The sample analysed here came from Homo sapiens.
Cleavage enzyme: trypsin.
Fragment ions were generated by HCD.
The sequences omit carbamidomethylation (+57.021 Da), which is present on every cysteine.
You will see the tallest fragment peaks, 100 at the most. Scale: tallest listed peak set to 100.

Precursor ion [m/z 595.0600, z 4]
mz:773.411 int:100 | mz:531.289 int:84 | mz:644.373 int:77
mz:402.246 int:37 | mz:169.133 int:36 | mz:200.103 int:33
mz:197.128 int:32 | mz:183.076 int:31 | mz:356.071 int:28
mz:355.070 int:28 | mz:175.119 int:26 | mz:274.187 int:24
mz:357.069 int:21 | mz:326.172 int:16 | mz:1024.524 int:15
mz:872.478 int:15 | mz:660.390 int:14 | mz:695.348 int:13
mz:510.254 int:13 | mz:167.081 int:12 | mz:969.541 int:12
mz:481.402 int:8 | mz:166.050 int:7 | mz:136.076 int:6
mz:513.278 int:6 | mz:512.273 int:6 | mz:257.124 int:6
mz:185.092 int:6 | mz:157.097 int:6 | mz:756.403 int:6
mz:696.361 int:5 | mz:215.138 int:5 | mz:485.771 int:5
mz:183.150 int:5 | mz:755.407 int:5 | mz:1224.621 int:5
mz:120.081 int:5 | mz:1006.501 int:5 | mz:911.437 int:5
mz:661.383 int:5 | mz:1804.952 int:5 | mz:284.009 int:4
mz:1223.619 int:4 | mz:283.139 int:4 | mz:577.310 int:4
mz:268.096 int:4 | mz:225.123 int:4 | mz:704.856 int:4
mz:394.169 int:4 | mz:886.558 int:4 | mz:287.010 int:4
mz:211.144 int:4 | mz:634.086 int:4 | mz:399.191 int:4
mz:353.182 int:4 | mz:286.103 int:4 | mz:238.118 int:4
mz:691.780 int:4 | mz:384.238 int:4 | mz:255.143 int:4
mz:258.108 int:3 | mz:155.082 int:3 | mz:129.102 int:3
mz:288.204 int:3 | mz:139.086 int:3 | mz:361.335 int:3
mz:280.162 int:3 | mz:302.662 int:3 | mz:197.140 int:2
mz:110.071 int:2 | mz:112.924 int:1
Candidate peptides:
- AQGPGAFGSHLSLPSPVELEQVR picked at isotope +1 - 90%
Modifications: none | Elemental formula: C105H166N30O33 | Calculated monoisotopic mass: 2375.2234 Da | Intensity explained: 73% | Taxon: Homo sapiens | Observed mass: 2376.211 Da (M+1 peak) | Stretches of unproven order: A1-Q2, P4-L13, P14-S15
Ions assigned:
* 110.07 = Imm-H
* 120.08 = Imm-F
* 155.08 = int. GP
* 157.10 = int. PS-CO
* 167.08 = int. PS-H2O
* 169.13 = int. PV-CO
* 175.12 = y1
* 183.08 = b2-NH3
* 183.15 = int. LP-CO
* 185.09 = int. PS
* 197.13 = int. PV
* 200.10 = b2
* 211.14 = int. LP
* 257.12 = b3
* 258.11 = int. EQ
* 274.19 = y2
* 283.14 = int. QGP
* 326.17 = int. PVE
* 384.24 = y3-H2O
* 394.17 = b5-NH3
* 402.25 = y3
* 510.25 = int. PSPVE
* 513.28 = y4-H2O
* 531.29 = y4
* 577.31 = y10(2+)
* 644.37 = y5
* 695.35 = b15-H2O(2+)
* 755.41 = y6-H2O
* 756.40 = y6-H2O isotope
* 773.41 = y6
* 872.48 = y7
* 969.54 = y8
* 1223.62 = b13
* 1224.62 = b13 isotope